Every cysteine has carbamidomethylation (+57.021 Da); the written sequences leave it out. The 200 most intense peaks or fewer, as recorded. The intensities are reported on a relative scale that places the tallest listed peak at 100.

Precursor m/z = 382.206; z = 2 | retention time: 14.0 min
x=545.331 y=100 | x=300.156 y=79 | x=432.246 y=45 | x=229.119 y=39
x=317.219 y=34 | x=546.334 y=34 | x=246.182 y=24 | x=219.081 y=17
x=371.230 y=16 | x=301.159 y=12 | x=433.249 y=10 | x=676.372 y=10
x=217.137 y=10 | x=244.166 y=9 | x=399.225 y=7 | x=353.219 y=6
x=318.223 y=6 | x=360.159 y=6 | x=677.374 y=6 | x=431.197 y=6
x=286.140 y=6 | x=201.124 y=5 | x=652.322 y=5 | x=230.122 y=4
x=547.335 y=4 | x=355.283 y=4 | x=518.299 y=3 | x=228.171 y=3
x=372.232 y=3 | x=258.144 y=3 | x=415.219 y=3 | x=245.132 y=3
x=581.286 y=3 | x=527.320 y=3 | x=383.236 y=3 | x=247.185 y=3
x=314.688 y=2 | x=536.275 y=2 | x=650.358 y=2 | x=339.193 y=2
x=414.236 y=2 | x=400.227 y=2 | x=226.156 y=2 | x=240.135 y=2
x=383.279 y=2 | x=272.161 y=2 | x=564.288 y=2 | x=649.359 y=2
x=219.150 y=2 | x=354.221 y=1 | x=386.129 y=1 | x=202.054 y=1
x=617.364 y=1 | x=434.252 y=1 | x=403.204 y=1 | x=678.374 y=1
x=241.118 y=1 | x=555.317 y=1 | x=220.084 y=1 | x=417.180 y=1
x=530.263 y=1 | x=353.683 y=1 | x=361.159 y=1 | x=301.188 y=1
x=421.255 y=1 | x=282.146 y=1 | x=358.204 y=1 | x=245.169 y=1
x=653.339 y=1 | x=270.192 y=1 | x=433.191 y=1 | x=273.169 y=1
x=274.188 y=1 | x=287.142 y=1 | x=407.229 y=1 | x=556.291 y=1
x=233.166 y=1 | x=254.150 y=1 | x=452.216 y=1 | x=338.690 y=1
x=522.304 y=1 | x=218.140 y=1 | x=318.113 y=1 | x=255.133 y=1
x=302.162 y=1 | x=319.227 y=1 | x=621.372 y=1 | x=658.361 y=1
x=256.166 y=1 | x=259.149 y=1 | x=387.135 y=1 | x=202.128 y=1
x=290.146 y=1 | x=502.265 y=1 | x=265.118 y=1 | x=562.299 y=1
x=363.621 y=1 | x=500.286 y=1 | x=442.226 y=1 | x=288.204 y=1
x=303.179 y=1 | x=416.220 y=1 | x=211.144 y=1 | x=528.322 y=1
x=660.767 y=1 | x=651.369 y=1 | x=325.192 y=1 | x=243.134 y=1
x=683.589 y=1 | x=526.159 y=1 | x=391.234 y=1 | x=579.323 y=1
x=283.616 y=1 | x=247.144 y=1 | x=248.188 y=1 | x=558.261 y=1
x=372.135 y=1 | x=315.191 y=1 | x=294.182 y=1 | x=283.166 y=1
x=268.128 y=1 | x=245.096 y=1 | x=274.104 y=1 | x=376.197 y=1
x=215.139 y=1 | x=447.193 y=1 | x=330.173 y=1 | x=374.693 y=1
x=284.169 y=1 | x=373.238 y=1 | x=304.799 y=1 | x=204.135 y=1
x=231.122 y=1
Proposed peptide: SMIDAVK
Match probability: 0.99
Theoretical neutral mass: 762.3946 Da
Explained intensity: 79%
Measured neutral mass: 762.397 Da
Identified fragments:
m/z 201.124: internal ID-CO
m/z 202.128: internal ID-CO 13C
m/z 217.137: internal MI-CO
m/z 218.140: internal MI-CO 13C
m/z 219.081: b2
m/z 220.084: b2 13C
m/z 228.171: y2-H2O
m/z 229.119: internal ID
m/z 230.122: internal ID 13C
m/z 245.132: internal MI
m/z 246.182: y2
m/z 247.185: y2 13C
m/z 248.188: y2 13C2
m/z 273.169: y5(2+)
m/z 286.140: internal DAV
m/z 287.142: internal DAV 13C
m/z 300.156: internal IDA
m/z 301.159: internal IDA 13C
m/z 302.162: internal IDA 13C2
m/z 317.219: y3
m/z 318.223: y3 13C
m/z 319.227: y3 13C2
m/z 330.173: y6-NH3(2+)
m/z 338.690: y6(2+)
m/z 360.159: internal MID
m/z 361.159: internal MID 13C
m/z 399.225: internal IDAV
m/z 400.227: internal IDAV 13C
m/z 414.236: y4-H2O
m/z 415.219: y4-NH3
m/z 416.220: y4-NH3 13C
m/z 431.197: internal MIDA
m/z 432.246: y4
m/z 433.249: y4 13C
m/z 434.252: y4 13C2
m/z 447.193: b4
m/z 527.320: y5-H2O
m/z 528.322: y5-H2O 13C
m/z 545.331: y5
m/z 546.334: y5 13C
m/z 547.335: y5 13C2
m/z 658.361: y6-H2O
m/z 676.372: y6
m/z 677.374: y6 13C
m/z 678.374: y6 13C2

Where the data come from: The sample was taken from Galleria mellonella. The sample: material: saliva; time: larva; medium: beeswax. The digestion used trypsin. The experiment used Q Exactive HF as its mass spectrometer.